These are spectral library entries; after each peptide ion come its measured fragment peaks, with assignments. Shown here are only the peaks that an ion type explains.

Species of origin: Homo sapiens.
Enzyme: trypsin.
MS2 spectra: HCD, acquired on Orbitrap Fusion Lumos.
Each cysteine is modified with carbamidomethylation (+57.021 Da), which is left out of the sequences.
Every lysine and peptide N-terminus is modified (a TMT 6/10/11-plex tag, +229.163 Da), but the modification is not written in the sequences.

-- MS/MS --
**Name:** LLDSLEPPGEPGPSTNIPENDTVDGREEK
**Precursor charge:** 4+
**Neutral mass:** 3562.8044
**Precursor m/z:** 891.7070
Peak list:
m/z=155.081 | ab=6 | assignment=internal PG
m/z=230.171 | ab=15 | assignment=tag ion
m/z=252.135 | ab=7 | assignment=internal PPG
m/z=284.124 | ab=12 | assignment=internal PGE
m/z=343.256 | ab=9 | assignment=b1
m/z=376.277 | ab=9 | assignment=y1
m/z=381.178 | ab=38 | assignment=internal EPPG
m/z=400.182 | ab=4 | assignment=internal PSTN
m/z=424.246 | ab=17 | assignment=y5++
m/z=456.340 | ab=5 | assignment=b2
m/z=554.256 | ab=5 | assignment=internal PGPSTN
m/z=571.365 | ab=19 | assignment=b3
m/z=581.817 | ab=13 | assignment=y8++
m/z=658.398 | ab=18 | assignment=b4
m/z=696.355 | ab=7 | assignment=y10++
m/z=710.690 | ab=7 | assignment=y17+++
m/z=743.487 | ab=8 | assignment=a5
m/z=762.047 | ab=16 | assignment=y19+++
m/z=771.481 | ab=26 | assignment=b5
m/z=800.888 | ab=5 | assignment=y12-NH3++
m/z=809.400 | ab=82 | assignment=y12++
m/z=847.484 | ab=14 | assignment=y5
m/z=865.940 | ab=8 | assignment=y13++
m/z=872.531 | ab=14 | assignment=a6
m/z=888.770 | ab=25 | assignment=y23+++
m/z=900.523 | ab=100 | assignment=b6
m/z=922.965 | ab=10 | assignment=y14++
m/z=973.486 | ab=8 | assignment=y15++
m/z=997.578 | ab=5 | assignment=b7
m/z=1065.528 | ab=6 | assignment=y17++
m/z=1066.026 | ab=11 | assignment=y17++ M+1
m/z=1094.038 | ab=9 | assignment=y18++
m/z=1134.059 | ab=5 | assignment=y19-NH3++
m/z=1142.566 | ab=26 | assignment=y19++
m/z=1280.687 | ab=12 | assignment=b10
Reliability: firm

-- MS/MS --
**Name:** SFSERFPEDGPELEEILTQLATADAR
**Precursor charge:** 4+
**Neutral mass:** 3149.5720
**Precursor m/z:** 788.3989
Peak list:
m/z=120.080 | ab=10 | assignment=imm F
m/z=157.133 | ab=4 | assignment=internal LA-CO
m/z=175.118 | ab=7 | assignment=y1
m/z=185.127 | ab=5 | assignment=internal LA
m/z=197.128 | ab=4 | assignment=internal LT-H2O
m/z=199.107 | ab=6 | assignment=internal PE-CO
m/z=215.138 | ab=9 | assignment=internal LT
m/z=227.102 | ab=12 | assignment=internal PE
m/z=230.112 | ab=6 | assignment=internal TQ
m/z=230.169 | ab=16 | assignment=tag ion
m/z=243.133 | ab=5 | assignment=internal EL
m/z=246.155 | ab=32 | assignment=y2
m/z=432.218 | ab=4 | assignment=y4
m/z=533.266 | ab=13 | assignment=y5
m/z=604.304 | ab=30 | assignment=y6
m/z=662.822 | ab=41 | assignment=b9++
m/z=691.334 | ab=11 | assignment=b10++
m/z=717.389 | ab=23 | assignment=y7
m/z=804.380 | ab=52 | assignment=b12++
m/z=828.427 | ab=4 | assignment=y8-NH3
m/z=845.445 | ab=14 | assignment=y8
m/z=860.922 | ab=24 | assignment=b13++
m/z=925.443 | ab=46 | assignment=b14++
m/z=946.494 | ab=23 | assignment=y9
m/z=989.964 | ab=100 | assignment=b15++
m/z=1046.506 | ab=25 | assignment=b16++
m/z=1059.577 | ab=9 | assignment=y10
m/z=1103.051 | ab=4 | assignment=b17++
m/z=1324.627 | ab=8 | assignment=b9
Reliability: firm

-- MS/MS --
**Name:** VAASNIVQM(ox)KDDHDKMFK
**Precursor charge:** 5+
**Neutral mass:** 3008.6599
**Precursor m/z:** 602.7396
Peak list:
m/z=110.071 | ab=23 | assignment=imm H
m/z=120.081 | ab=7 | assignment=imm F
m/z=230.170 | ab=42 | assignment=tag ion
m/z=301.244 | ab=7 | assignment=a1
m/z=329.239 | ab=11 | assignment=b1
m/z=376.276 | ab=20 | assignment=y1
m/z=400.277 | ab=17 | assignment=b2
m/z=460.256 | ab=6 | assignment=y7+++
m/z=471.313 | ab=30 | assignment=b3
m/z=506.324 | ab=35 | assignment=y4++
m/z=523.345 | ab=6 | assignment=y2
m/z=540.333 | ab=12 | assignment=b4-H2O
m/z=558.344 | ab=27 | assignment=b4
m/z=563.838 | ab=15 | assignment=y5++
m/z=617.683 | ab=8 | assignment=y9+++
m/z=632.368 | ab=24 | assignment=y6++
m/z=644.392 | ab=14 | assignment=a5
m/z=654.380 | ab=19 | assignment=y3
m/z=666.695 | ab=7 | assignment=y10+++
m/z=672.388 | ab=100 | assignment=b5
m/z=689.882 | ab=14 | assignment=y7++
m/z=709.386 | ab=21 | assignment=y11+++
m/z=742.410 | ab=13 | assignment=y12+++
m/z=785.467 | ab=28 | assignment=b6
Reliability: firm

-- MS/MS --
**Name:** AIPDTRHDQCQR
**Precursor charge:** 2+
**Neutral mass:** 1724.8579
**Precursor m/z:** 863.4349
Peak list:
m/z=175.118 | ab=26 | assignment=y1
m/z=230.169 | ab=32 | assignment=tag ion
m/z=273.212 | ab=19 | assignment=a1
m/z=301.207 | ab=81 | assignment=b1
m/z=303.177 | ab=9 | assignment=y2
m/z=386.296 | ab=19 | assignment=a2
m/z=414.291 | ab=65 | assignment=b2
m/z=510.241 | ab=20 | assignment=internal DTRH
m/z=550.754 | ab=65 | assignment=y8++
m/z=551.256 | ab=74 | assignment=y8++ M+1
m/z=591.266 | ab=100 | assignment=y4
m/z=626.370 | ab=74 | assignment=b4
m/z=706.296 | ab=10 | assignment=y5
m/z=776.370 | ab=12 | assignment=b11++
m/z=843.356 | ab=19 | assignment=y6
m/z=854.428 | ab=14 | assignment=precursor-H2O++
m/z=854.928 | ab=82 | assignment=precursor-NH3++
m/z=1083.471 | ab=20 | assignment=y8-NH3
m/z=1100.487 | ab=18 | assignment=y8
m/z=1135.597 | ab=32 | assignment=b8
m/z=1136.609 | ab=39 | assignment=b8 M+1
m/z=1295.563 | ab=12 | assignment=y10-NH3
Reliability: firm